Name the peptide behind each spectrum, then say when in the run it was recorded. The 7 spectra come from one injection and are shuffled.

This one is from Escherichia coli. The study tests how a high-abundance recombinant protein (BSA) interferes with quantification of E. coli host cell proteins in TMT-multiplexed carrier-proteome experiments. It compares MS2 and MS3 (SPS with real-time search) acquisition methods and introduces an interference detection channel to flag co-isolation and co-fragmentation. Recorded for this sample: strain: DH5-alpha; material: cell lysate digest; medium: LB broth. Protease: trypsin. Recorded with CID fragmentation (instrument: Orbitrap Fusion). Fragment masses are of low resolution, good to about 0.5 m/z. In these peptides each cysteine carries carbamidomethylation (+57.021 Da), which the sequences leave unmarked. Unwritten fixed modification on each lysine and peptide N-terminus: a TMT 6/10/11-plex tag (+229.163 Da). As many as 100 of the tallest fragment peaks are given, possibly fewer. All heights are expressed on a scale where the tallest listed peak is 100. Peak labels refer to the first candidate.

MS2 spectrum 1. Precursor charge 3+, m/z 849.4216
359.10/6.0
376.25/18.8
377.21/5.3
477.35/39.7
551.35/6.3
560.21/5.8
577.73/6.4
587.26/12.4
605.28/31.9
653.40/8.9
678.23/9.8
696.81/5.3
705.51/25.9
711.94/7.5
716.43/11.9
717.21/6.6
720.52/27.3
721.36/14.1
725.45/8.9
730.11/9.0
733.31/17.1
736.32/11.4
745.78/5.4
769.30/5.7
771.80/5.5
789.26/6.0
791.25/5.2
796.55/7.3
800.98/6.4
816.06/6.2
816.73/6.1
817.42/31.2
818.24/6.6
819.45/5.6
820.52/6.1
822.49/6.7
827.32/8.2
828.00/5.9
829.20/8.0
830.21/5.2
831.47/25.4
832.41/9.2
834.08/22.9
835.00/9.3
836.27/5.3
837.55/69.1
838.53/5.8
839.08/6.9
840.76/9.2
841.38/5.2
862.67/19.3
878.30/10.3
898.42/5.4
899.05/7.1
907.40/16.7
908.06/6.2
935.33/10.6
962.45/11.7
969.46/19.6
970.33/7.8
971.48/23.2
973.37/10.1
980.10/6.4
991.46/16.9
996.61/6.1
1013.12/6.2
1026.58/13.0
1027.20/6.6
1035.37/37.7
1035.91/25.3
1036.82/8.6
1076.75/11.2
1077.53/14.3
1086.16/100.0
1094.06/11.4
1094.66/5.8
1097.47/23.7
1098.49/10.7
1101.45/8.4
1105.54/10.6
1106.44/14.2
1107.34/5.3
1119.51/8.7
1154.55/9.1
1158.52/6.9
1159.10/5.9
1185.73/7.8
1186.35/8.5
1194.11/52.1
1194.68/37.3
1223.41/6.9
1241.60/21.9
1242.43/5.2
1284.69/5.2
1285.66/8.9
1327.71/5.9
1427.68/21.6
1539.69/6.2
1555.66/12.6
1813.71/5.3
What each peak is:
| m/z | ion |
|---|---|
| 1086.16 | b15^2 |
| 477.35 | y2 |
| 1035.37 | b14^2 |
| 605.28 | y3 |
| 705.51 | b9-H2O^2 |
| 1097.47 | b6 |
| 971.48 | b13^2 |
| 834.08 | b11-H2O^2 |
| 1241.60 | b8 |
| 1427.68 | b9 |
| 969.46 | b5 |
| 376.25 | y1 |
| 733.31 | y4 |
| 991.46 | y6 |
| 907.40 | b12^2 |
| 1026.58 | b14-H2O^2 |
| 1555.66 | b10 |
| 587.26 | y3-H2O |
| 716.43 | y4-NH3 or y10-H2O^2 |
| 962.45 | b13-H2O^2 |
| 1098.49 | b6 13C |
| 935.33 | y13^2 |
| 678.23 | b3 |
| 1154.55 | b7 |
| 725.45 | y10^2 |
| 653.40 | y8^2 |
| 1119.51 | y7 |
| 970.33 | b5 13C |
| 769.30 | b10-H2O^2 |
| 898.42 | b12-H2O^2 |
| 696.81 | y9^2 |
| 1813.71 | b12 |
| 1242.43 | b8 13C |
| 841.38 | b4 |
Rank 1: FWDYQQGSWQEEQQTK
Certainty: very high
RT (min): 49.3

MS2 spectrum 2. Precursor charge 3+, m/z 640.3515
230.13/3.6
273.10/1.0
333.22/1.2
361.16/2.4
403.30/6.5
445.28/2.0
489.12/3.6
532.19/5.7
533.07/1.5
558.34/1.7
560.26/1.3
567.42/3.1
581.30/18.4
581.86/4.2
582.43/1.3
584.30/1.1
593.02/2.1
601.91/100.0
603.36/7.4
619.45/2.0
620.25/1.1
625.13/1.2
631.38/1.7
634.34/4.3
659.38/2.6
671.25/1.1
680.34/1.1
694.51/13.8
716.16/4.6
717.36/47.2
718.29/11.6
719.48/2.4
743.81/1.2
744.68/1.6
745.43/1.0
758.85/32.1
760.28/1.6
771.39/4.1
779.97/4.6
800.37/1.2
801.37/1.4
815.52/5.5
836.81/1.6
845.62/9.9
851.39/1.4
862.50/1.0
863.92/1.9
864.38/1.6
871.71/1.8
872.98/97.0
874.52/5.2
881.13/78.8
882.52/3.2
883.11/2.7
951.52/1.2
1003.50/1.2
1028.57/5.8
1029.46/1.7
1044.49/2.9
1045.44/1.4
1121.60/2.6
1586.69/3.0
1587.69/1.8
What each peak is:
| m/z | ion |
|---|---|
| 601.91 | y8^2 |
| 872.98 | b11^2 |
| 717.36 | b4 |
| 758.85 | b9^2 |
| 581.30 | b6^2 |
| 694.51 | b8^2 |
| 718.29 | b4 13C |
| 403.30 | y3 |
| 532.19 | y4 |
| 815.52 | b10^2 |
| 779.97 | y11^2 |
| 716.16 | y10^2 |
| 634.34 | p-H2O^3 |
| 489.12 | b2 |
| 659.38 | y9^2 |
| 361.16 | b1 |
| 593.02 | y8-H2O^2 |
| 533.07 | y4 13C |
Rank 1: MQIDSKPEELDR
Certainty: very high
RT (min): 17.0

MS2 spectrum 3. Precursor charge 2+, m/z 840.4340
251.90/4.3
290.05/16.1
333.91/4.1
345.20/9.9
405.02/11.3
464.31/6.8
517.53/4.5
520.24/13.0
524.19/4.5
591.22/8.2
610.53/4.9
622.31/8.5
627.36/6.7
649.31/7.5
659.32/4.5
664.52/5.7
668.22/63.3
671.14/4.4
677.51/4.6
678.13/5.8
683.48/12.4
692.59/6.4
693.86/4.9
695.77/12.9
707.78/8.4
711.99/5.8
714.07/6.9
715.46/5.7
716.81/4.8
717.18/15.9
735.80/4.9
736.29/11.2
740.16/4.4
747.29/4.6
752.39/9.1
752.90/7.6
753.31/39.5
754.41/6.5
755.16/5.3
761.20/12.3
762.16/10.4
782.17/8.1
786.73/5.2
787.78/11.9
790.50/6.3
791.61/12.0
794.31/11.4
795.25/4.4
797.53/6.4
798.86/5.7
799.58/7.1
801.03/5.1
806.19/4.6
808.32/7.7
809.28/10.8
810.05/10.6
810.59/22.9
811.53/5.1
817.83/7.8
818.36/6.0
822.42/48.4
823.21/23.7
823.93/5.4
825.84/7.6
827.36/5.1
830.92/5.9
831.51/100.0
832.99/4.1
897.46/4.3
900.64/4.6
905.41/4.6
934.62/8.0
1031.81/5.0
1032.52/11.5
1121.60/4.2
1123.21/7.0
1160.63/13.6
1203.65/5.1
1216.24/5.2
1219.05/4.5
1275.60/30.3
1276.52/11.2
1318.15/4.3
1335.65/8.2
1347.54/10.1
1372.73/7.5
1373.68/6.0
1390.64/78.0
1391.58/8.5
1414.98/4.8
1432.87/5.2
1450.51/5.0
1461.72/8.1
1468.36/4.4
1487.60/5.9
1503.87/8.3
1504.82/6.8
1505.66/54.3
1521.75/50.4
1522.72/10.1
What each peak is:
| m/z | ion |
|---|---|
| 1390.64 | b8 |
| 668.22 | y9^2 |
| 1505.66 | b9 |
| 753.31 | b9^2 |
| 1275.60 | b7 |
| 290.05 | y2 |
| 1160.63 | b6 |
| 520.24 | y4 |
| 695.77 | b8^2 |
| 405.02 | y3 |
| 1276.52 | b7 13C |
| 736.29 | y6 |
| 345.20 | b1 |
| 1391.58 | b8 13C |
| 1335.65 | y9 |
| 1372.73 | b8-H2O |
| 649.31 | y5 |
| 1487.60 | b9-H2O |
Rank 1: DKEISEDDDR
Certainty: very high
RT (min): 10.7

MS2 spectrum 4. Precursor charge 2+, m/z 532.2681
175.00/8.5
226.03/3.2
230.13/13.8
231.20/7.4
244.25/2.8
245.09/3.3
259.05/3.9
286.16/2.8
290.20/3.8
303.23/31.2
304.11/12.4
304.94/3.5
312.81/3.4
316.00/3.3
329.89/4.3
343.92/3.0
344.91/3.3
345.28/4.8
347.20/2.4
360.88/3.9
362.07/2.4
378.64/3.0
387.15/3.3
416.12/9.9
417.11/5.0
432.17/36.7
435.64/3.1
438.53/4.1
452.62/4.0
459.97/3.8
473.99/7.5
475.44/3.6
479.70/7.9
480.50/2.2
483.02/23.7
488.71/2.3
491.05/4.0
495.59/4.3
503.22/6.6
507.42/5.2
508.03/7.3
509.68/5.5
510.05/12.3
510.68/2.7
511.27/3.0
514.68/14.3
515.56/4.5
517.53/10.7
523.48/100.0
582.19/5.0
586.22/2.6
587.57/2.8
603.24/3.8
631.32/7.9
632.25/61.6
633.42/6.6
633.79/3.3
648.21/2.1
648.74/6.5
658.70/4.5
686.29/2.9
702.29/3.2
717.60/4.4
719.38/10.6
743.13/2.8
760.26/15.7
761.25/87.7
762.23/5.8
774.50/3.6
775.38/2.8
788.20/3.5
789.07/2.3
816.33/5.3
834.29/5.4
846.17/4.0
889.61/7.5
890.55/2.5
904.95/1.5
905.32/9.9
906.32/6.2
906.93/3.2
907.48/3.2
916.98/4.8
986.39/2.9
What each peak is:
| m/z | ion |
|---|---|
| 523.48 | p-H2O^2 |
| 761.25 | b5 |
| 632.25 | b4 |
| 432.17 | y3 |
| 303.23 | y2 |
| 517.53 | b3 |
| 719.38 | y6 |
| 416.12 | b2 |
| 175.00 | y1 |
| 633.42 | b4 13C |
| 762.23 | b5 13C |
| 345.28 | b1 |
| 702.29 | y6-NH3 |
| 286.16 | y2-NH3 |
| 648.21 | y5 |
Rank 1: DATDEQR
Certainty: high
RT (min): 4.1

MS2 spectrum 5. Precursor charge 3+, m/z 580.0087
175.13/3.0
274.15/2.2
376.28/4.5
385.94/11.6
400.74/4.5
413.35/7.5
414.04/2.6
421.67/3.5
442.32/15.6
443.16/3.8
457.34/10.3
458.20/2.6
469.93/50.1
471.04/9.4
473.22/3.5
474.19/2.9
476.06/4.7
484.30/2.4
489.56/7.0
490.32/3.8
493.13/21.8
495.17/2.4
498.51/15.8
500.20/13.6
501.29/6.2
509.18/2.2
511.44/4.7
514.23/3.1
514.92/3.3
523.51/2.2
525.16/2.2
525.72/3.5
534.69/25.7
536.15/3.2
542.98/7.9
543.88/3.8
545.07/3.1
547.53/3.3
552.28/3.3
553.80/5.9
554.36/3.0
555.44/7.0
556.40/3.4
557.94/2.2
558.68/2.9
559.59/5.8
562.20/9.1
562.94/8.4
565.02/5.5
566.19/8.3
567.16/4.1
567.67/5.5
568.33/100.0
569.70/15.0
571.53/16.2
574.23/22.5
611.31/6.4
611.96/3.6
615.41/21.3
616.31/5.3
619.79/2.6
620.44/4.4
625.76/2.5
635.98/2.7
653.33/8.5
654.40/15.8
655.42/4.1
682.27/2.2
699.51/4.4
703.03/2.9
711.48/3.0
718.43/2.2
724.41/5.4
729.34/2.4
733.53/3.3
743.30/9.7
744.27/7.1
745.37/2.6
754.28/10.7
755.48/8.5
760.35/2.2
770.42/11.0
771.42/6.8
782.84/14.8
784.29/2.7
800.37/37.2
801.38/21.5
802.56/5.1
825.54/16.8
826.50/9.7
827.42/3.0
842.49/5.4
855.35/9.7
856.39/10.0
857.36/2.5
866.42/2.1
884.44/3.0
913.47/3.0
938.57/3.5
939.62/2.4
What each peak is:
| m/z | ion |
|---|---|
| 469.93 | b7^2 |
| 800.37 | y7 |
| 574.23 | p-H2O^3 |
| 801.38 | y7 13C |
| 615.41 | y5 |
| 825.54 | b6 |
| 498.51 | b8^2 |
| 654.40 | b4 |
| 442.32 | b2 |
| 782.84 | b13^2 |
| 500.20 | y4 |
| 457.34 | y8^2 |
| 743.30 | y6 |
| 826.50 | b6 13C |
| 562.20 | b9^2 |
| 555.44 | b3 |
| 501.29 | y4 13C |
| 616.31 | y5 13C |
| 655.42 | b4 13C |
| 443.16 | b2 13C |
| 938.57 | b7 |
| 556.40 | b3 13C |
| 175.13 | y1 |
| 711.48 | b5 |
| 913.47 | y8 |
| 939.62 | b7 13C |
| 274.15 | y2 |
Rank 1: VILVGNLGQDPEVR
Certainty: very high
RT (min): 59.9

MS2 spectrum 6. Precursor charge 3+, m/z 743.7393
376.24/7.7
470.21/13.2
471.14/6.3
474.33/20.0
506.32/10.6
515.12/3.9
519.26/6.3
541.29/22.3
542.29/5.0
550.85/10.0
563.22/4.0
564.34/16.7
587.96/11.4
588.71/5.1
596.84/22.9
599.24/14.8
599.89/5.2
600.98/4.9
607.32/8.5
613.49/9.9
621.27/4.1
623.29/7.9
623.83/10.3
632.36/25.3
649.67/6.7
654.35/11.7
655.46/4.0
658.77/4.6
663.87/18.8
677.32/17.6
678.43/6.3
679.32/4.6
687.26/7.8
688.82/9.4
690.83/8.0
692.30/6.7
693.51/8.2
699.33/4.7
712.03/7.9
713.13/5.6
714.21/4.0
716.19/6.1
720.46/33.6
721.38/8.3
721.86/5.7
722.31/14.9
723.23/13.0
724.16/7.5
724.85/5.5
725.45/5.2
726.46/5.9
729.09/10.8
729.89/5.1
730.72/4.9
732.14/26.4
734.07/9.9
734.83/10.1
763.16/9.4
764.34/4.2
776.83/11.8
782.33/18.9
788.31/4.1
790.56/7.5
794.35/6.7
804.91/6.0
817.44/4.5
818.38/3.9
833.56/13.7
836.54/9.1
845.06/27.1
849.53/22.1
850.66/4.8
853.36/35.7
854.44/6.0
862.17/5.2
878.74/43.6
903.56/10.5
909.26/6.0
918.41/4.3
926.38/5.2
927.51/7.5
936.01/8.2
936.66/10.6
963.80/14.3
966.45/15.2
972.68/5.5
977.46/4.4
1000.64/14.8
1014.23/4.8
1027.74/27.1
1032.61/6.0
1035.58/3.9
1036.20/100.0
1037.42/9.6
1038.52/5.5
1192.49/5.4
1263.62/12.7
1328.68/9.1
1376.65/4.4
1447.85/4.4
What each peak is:
| m/z | ion |
|---|---|
| 853.36 | y8 |
| 720.46 | b4 |
| 845.06 | b13^2 |
| 632.36 | b9^2 |
| 541.29 | y5 |
| 849.53 | b5 |
| 782.33 | y7 |
| 966.45 | y9 |
| 470.21 | y4 |
| 1263.62 | b9 |
| 654.35 | y6 |
| 506.32 | b2 |
| 688.82 | b10^2 |
| 607.32 | b3 |
| 721.38 | b4 13C |
| 690.83 | y13^2 |
| 519.26 | y10^2 |
| 854.44 | y8 13C |
| 1192.49 | b8 |
| 542.29 | y5 13C |
| 850.66 | b5 13C |
| 1376.65 | b10 |
| 977.46 | b16^2 |
| 1447.85 | b11 |
| 655.46 | y6 13C |
Rank 1: YITIENNDALAQLAGHTR
Certainty: very high
RT (min): 63.1

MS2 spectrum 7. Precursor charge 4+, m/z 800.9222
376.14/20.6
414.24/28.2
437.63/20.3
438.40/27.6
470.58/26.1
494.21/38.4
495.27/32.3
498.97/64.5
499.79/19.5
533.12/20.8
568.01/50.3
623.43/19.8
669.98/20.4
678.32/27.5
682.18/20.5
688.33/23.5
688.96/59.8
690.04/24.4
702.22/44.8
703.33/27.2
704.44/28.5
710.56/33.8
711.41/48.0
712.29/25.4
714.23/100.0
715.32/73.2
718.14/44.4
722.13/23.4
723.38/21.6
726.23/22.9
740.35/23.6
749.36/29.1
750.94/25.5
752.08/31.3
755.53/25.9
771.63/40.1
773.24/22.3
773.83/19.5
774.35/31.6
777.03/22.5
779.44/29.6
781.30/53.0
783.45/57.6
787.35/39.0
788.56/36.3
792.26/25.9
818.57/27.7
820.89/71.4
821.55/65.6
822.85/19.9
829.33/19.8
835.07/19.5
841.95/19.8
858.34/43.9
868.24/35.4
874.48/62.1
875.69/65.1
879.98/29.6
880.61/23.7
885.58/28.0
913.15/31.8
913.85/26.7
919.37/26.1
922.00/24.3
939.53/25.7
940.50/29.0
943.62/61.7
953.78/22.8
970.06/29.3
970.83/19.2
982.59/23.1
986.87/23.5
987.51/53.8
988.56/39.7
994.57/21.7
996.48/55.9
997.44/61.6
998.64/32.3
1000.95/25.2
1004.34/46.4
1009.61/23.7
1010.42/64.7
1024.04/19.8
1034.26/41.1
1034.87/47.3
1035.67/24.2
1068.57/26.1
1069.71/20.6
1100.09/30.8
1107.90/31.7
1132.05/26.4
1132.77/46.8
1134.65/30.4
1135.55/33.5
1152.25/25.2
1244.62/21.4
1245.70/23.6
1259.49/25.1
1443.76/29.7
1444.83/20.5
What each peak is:
| m/z | ion |
|---|---|
| 714.23 | y6 |
| 820.89 | y15^2 or b13-H2O^2 |
| 874.48 | b6 |
| 996.48 | y9 |
| 987.51 | b7 |
| 711.41 | b5 |
| 1034.26 | y19^2 |
| 988.56 | b7 13C |
| 913.15 | y17^2 |
| 1107.90 | y20^2 |
| 1134.65 | b8 |
| 1443.76 | y13 |
| 879.98 | b14^2 |
| 970.06 | y18^2 |
| 414.24 | b2 |
| 1132.05 | b19^2 |
| 939.53 | y8 |
| 712.29 | b5 13C |
| 1245.70 | y22^2 or b9-NH3 |
| 1244.62 | b21^2 or b9-H2O |
| 1444.83 | y13 13C |
Rank 1: AIPTVYLFQNGQPVDGFQGPQPEEAIR
Certainty: very high
RT (min): 86.9